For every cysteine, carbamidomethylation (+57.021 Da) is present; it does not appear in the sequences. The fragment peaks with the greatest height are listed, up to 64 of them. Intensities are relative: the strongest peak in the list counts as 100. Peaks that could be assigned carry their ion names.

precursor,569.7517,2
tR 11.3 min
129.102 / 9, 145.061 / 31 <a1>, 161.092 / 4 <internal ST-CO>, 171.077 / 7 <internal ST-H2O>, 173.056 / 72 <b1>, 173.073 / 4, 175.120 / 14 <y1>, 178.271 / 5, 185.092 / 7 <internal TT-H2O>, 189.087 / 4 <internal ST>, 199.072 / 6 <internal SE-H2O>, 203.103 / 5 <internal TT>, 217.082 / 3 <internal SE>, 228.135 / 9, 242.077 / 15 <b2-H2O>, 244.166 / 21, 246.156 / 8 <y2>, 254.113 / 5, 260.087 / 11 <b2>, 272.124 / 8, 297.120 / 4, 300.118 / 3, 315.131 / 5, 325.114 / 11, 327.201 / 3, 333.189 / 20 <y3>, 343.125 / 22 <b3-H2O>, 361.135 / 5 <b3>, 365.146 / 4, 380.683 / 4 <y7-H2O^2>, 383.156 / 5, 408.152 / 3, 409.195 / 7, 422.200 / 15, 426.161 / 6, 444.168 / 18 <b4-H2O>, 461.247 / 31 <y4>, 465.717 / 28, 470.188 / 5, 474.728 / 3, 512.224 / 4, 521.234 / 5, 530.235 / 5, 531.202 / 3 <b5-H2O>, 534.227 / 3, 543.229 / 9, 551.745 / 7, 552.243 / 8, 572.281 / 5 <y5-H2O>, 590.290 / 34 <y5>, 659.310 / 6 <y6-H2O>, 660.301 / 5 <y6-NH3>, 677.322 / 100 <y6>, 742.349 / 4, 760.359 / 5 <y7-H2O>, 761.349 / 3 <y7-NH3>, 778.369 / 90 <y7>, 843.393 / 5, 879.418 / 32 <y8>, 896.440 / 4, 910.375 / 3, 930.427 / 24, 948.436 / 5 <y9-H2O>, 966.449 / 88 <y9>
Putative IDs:
  (carb)-ESTTSEQSAR [0.90]
Theoretical neutral mass: 1137.4898 Da
Neutral mass: 1137.489 Da

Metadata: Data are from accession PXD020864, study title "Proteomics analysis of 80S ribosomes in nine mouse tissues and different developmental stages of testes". Sample origin: Mus musculus. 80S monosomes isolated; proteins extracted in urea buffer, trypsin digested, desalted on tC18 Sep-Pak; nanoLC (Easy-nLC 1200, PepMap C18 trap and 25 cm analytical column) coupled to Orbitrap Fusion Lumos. Conditions of this sample: material: kidney; time: adult; extract: 80S ribosome (monosome) proteins. Protease used: trypsin. These are HCD spectra acquired on Orbitrap Fusion Lumos.